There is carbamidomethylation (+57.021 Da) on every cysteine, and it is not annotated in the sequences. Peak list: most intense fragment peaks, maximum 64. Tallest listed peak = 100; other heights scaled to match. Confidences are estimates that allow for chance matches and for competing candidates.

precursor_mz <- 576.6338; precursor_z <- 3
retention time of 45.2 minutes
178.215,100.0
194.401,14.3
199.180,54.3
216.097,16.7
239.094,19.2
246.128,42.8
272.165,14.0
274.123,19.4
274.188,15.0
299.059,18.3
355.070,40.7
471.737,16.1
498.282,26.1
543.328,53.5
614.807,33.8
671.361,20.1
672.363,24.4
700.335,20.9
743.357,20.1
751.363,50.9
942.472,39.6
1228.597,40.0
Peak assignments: 199.180 is a2; 216.097 is int(TN); 246.128 is int(IC-CO); 274.123 is int(IC); 274.188 is y2; 471.737 is y7++; 498.282 is y4; 614.807 is y10++; 700.335 is y6; 751.363 is y12++; 942.472 is y7; 1228.597 is y10
Possible peptides:
- IICITNAK(gg)SDSHVR (90%)
Explained intensity: 54% | Cleavages seen: 6 of 13 | Source protein: Integrator complex subunit 13 (INTS13, Q9NVM9) | Protein positions: 160-173 | Taxon: Homo sapiens

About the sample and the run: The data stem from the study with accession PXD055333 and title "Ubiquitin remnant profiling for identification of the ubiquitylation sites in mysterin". The biological source of the sample is Homo sapiens. Conditions of this sample: strain: HEK293T; material: cells; genotype: mysterin ATPase mutant (K2426A/K2775A) overexpression; extract: K-ε-GG ubiquitin remnant peptide enrichment. Digestion enzyme: trypsin. Tandem mass spectra were obtained on Orbitrap Fusion Lumos by means of HCD fragmentation.